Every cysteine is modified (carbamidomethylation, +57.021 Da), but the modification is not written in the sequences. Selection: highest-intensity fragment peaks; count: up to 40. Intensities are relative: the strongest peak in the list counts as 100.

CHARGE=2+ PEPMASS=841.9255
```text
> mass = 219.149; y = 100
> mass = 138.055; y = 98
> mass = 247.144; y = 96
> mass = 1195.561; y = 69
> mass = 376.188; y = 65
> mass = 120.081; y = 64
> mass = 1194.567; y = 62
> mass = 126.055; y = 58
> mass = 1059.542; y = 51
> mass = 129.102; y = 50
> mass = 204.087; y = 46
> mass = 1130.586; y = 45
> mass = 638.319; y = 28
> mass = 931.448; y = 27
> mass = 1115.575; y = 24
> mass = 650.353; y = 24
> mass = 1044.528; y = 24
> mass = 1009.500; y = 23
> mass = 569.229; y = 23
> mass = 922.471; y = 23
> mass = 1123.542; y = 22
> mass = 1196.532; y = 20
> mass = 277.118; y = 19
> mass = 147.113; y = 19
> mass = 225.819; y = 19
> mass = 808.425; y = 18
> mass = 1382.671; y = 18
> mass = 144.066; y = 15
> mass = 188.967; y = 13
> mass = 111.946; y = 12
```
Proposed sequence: VFELANSNGLSSM[Oxidation]GLK [99%]
Elemental formula: C72H119N19O25S; Error: +1.1 ppm; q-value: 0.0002; Order not fixed by the main ion series: V1-F2, L4-A5, G9-L10, S11-L15
What each peak is: imm F = 120.08, y1-H2O+ = 129.10, y1+ = 147.11, a2+ = 219.15, b2+ = 247.14, internal FE = 277.12, b3+ = 376.19, y6+ = 638.32, y8+ = 808.43, y9+ = 922.47, y10+ = 1009.50, y11-CH4SO+ = 1059.54, y11+ = 1123.54, y12-CH4SO+ = 1130.59

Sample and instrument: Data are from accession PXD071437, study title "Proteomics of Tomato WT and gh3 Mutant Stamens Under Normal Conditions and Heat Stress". The sample analysed here came from Solanum lycopersicum. Sample conditions: strain: Micro-Tom; material: stamens from 10 mm floral buds. Digest: trypsin. For these measurements the instrument was Q Exactive.